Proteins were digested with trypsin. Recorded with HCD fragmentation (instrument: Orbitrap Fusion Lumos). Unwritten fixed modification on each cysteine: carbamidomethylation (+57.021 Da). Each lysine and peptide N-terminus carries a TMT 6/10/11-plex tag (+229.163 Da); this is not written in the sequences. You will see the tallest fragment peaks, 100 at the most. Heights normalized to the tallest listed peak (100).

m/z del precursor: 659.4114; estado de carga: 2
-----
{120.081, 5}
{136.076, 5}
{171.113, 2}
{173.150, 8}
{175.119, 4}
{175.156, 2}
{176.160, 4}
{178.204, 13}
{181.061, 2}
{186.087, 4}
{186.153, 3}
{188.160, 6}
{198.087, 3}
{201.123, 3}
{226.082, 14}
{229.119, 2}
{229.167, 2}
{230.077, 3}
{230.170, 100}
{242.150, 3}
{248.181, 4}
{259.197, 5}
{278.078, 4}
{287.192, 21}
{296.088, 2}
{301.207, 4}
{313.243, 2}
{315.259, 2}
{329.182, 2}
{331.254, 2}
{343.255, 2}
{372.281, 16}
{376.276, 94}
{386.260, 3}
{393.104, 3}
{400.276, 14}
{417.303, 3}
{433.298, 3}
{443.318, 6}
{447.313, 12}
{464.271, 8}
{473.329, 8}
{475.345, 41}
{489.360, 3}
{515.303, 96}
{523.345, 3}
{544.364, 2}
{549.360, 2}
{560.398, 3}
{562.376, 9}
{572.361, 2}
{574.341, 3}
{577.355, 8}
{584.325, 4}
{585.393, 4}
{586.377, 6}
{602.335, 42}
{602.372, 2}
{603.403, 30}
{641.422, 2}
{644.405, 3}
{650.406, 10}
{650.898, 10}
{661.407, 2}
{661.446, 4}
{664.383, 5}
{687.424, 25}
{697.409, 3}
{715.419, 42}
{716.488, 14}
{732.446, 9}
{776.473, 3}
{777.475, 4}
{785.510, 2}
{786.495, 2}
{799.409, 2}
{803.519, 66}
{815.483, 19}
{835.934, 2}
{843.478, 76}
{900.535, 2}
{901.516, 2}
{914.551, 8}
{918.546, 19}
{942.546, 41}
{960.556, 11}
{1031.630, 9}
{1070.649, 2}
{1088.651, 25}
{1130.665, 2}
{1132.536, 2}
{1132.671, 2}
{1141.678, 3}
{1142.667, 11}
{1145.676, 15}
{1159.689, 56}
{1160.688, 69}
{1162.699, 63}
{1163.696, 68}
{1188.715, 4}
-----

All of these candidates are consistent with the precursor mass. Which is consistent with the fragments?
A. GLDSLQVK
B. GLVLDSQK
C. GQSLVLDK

GLDSLQVK, option A. Series b and y, matched ions: 14 for A, 6 for B and 4 for C.

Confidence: confident
Ion assignments: {"376.276": "y1 +K", "475.345": "y2 +V", "603.403": "y3 +Q", "716.488": "y4 +L", "803.519": "y5 +S", "918.546": "y6 +D", "1031.630": "y7 +L", "287.192": "b1 +G", "400.276": "b2 +L", "515.303": "b3 +D", "602.335": "b4 +S", "715.419": "b5 +L", "843.478": "b6 +Q", "942.546": "b7 +V", "585.393": "y3-H2O", "586.377": "y3-NH3", "785.510": "y5-H2O", "786.495": "y5-NH3", "900.535": "y6-H2O", "901.516": "y6-NH3", "584.325": "b4-H2O", "697.409": "b5-H2O", "259.197": "a1", "372.281": "a2", "574.341": "a4", "687.424": "a5", "815.483": "a6", "914.551": "a7", "650.406": "p-H2O++", "650.898": "p-NH3++", "201.123": "int. SL", "229.119": "int. LD", "242.150": "int. LQ", "329.182": "int. SLQ", "230.170": "cleaved tag"}